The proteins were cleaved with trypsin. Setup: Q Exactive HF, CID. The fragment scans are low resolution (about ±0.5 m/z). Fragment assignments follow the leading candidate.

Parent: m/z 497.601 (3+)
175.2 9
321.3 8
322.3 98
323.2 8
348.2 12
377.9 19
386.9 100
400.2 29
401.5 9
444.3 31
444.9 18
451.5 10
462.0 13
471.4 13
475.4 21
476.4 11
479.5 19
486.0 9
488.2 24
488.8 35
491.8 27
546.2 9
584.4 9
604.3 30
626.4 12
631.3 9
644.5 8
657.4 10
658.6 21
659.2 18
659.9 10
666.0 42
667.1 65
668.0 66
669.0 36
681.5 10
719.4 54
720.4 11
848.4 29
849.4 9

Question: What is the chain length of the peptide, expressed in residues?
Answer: It contains 10 residues.

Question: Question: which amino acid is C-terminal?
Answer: R = arginine.

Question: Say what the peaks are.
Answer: y1 175.2, y3 400.2, y5^2 322.3, y6^2 386.9, y7^2 444.3, b2 475.4, b3 604.3, b4 719.4, b5 848.4, b7^2 546.2, y5-NH3 626.4, precursor-H2O^3 491.8, b4 13C 720.4, b5 13C 849.4

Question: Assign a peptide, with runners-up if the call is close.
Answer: [+304.2071]-GLEDESRPQR
Estimated confidence: very high, 99%

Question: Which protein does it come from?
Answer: RNA-binding protein FXR2 (FXR2, P51116), residues 575 to 584.

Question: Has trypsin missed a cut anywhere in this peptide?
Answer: No missed sites.